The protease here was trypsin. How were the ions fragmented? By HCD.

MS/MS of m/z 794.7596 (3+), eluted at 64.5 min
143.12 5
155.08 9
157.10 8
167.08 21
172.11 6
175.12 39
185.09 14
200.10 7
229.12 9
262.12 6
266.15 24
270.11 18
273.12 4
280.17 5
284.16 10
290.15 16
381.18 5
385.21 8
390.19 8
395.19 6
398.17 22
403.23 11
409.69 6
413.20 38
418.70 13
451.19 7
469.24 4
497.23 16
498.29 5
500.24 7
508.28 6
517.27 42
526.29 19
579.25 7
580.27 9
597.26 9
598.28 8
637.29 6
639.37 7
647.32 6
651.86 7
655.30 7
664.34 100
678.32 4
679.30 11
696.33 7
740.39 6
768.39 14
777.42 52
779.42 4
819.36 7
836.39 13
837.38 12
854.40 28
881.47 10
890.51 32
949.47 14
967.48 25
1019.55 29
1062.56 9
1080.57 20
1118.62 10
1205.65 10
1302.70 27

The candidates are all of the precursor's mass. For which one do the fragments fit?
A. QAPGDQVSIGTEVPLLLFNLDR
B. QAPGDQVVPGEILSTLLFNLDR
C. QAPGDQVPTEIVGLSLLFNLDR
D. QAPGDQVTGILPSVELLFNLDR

D, namely QAPGDQVTGILPSVELLFNLDR.

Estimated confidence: near certain, 99%
Fragment matches:
  155.08 PG internal
  157.10 PS-CO internal
  167.08 PS-H2O internal
  172.11 a(2)
  175.12 y(1)
  185.09 PS internal
  200.10 b(2)
  229.12 VE internal
  262.12 FN internal
  266.15 PSV-H2O internal
  270.11 PGD internal
  273.12 y(2)-NH3
  284.16 PSV internal
  290.15 y(2)
  398.17 PGDQ internal
  403.23 y(3)
  413.20 PSVE internal
  451.19 b(5)-H2O
  497.23 PGDQV internal
  500.24 y(4)-NH3
  517.27 y(4)
  526.29 PSVEL internal
  579.25 b(6)-H2O
  597.26 b(6)
  639.37 PSVELL internal
  647.32 y(5)-NH3
  651.86 y(11)^2
  664.34 y(5)
  678.32 b(7)-H2O
  679.30 b(7)-NH3
  696.33 b(7)
  777.42 y(6)
  836.39 b(9)-H2O
  837.38 b(9)-NH3
  854.40 b(9)
  890.51 y(7)
  949.47 b(10)-H2O
  967.48 b(10)
  1019.55 y(8)
  1062.56 b(11)-H2O
  1080.57 b(11)
  1118.62 y(9)
  1205.65 y(10)
  1302.70 y(11)